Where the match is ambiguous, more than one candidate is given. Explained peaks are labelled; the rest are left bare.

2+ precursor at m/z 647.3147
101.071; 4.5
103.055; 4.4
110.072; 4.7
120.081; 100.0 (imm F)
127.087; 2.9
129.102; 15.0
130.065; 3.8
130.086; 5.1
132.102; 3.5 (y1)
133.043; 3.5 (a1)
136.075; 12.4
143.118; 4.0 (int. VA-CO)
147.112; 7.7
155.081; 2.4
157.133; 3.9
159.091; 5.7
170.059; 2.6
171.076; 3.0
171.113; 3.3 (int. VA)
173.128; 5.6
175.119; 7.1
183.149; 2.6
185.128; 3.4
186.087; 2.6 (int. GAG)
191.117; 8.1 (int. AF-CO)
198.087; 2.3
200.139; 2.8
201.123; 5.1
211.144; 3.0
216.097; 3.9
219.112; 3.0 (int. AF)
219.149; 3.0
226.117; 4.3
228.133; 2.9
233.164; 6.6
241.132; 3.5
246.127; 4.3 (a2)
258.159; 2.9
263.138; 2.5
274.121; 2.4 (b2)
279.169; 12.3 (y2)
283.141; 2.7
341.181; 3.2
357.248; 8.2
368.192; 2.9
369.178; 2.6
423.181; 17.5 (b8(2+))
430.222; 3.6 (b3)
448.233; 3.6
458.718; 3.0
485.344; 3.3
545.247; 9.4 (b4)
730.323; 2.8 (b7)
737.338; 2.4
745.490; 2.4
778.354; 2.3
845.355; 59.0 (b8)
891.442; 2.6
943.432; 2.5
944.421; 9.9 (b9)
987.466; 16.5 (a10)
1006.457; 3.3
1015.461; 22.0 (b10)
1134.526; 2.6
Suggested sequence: C[Carbamidomethyl]LRDGAGDVAFI
Probability correct: 99%
Mods: carbamidomethylation on C1
Calculated monoisotopic mass: 1292.6183 Da
Protein: Lactotransferrin (LTF, P02788)
Protein positions: 217-228

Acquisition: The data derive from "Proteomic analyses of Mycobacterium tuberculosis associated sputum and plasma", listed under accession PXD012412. Species listed for the study: Mycobacterium tuberculosis and Homo sapiens. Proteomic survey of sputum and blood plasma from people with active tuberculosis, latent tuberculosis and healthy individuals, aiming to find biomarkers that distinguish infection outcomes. The sample: extract: FASP tryptic digest. enzyme=trypsin. Run on Q Exactive, fragmented with HCD.